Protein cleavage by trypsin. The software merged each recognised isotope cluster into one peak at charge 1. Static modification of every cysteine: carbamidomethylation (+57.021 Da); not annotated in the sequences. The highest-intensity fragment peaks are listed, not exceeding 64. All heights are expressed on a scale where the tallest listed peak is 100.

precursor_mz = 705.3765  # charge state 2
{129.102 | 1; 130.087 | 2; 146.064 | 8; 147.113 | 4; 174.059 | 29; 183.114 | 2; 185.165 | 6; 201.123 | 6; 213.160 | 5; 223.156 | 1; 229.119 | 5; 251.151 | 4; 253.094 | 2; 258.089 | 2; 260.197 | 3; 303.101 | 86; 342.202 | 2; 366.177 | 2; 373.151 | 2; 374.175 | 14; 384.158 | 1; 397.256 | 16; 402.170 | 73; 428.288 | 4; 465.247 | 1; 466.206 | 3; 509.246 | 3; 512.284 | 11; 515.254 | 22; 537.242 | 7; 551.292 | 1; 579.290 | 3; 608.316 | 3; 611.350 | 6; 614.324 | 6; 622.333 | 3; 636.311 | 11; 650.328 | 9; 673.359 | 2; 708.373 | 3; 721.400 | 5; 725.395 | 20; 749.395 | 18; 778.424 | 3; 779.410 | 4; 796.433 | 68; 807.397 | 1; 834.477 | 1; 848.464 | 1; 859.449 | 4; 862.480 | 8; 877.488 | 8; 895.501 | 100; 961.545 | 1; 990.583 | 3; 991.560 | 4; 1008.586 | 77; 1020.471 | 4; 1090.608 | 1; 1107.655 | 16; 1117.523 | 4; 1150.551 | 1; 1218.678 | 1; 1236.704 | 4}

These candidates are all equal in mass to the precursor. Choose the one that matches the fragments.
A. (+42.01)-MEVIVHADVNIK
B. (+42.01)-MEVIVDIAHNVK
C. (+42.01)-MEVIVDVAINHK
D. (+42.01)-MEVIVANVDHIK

Option D. b and y ions matched: 13 for A, 11 for B, 11 for C and 17 for D.

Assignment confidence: very strong, 99%
Peak labels:
  895.501 y_8
  303.101 b_2
  1008.586 y_9
  402.170 b_3
  796.433 y_7
  174.059 b_1
  515.254 b_4
  725.395 y_6
  1107.655 y_10
  397.256 y_3
  374.175 a_3
  512.284 y_4
  146.064 a_1
  877.488 y_8-H2O
  185.165 int(VI-CO)
  611.350 y_5
  201.123 int(EV-CO)
  614.324 b_5
  213.160 int(VI)
  229.119 int(EV)
  1236.704 y_11
  991.560 y_9-NH3
  251.151 int(HI)
  779.410 y_7-NH3
  147.113 y_1
  260.197 y_2
  990.583 y_9-H2O
  708.373 y_6-NH3
  778.424 y_7-H2O
  466.206 int(NVDH)
  342.202 int(EVI)
  366.177 int(DHI)
  130.087 y_1-NH3
  253.094 int(DH)
  129.102 y_1-H2O
  1218.678 y_11-H2O
  223.156 int(HI-CO)
  1150.551 b_10
  384.158 b_3-H2O
  465.247 int(VDHI)